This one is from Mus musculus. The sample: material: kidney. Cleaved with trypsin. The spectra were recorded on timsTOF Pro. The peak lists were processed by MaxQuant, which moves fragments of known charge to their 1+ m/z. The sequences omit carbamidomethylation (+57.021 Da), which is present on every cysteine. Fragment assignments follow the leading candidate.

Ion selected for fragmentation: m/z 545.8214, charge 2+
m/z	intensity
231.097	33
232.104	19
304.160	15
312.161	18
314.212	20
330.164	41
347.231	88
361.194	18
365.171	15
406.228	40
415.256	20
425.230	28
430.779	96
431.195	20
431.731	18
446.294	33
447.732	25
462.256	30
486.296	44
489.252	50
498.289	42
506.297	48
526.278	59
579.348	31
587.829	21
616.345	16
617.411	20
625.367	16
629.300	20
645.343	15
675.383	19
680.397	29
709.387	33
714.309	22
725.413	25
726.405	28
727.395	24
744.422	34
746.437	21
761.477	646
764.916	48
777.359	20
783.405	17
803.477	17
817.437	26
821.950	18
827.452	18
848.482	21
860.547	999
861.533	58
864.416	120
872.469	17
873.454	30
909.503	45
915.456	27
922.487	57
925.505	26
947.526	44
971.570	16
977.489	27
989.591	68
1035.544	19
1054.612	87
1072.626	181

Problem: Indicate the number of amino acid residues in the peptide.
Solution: It contains 9 residues.

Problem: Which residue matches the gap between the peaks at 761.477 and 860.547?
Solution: Gap: 99.070 | Match: valine (V) | Residue mass: 99.068

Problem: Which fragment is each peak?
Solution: 347.23: y3 | 446.29: y4 | 761.48: y6 | 860.55: y7 | 430.78: y7^2 | 989.59: y8 | 231.10: b2 | 330.16: b3 | 645.34: b5 | 744.42: b6 | 971.57: y8-18 | 486.30: y8-18^2 | 312.16: b3-18 | 526.28: b4-18 | 726.41: b6-18 | 727.40: b6-17 | 827.45: b7-18 | 415.26: internal-VK[hydroxyisobutyryl]T

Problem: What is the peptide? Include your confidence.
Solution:
#1 TEVK[hydroxyisobutyryl]TVTVK (90%)